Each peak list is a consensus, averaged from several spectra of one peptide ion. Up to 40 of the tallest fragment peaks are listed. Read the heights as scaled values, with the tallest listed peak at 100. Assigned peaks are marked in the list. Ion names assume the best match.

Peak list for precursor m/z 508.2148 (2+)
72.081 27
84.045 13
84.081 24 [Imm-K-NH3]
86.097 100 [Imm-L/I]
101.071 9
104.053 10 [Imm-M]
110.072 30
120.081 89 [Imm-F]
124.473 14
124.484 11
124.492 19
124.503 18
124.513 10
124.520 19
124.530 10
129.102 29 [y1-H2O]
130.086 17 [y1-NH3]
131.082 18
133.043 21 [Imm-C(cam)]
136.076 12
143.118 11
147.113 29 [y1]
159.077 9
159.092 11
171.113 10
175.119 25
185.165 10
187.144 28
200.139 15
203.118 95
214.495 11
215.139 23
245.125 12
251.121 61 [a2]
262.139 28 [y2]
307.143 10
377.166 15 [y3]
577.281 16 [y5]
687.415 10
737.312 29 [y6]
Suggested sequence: FMC(+57.02)SLDDK
Confidence in the match: 99%
Calculated mass: 1014.4151 Da | Explained intensity: 49%

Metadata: Source organism: Escherichia coli. Fragmentation by HCD.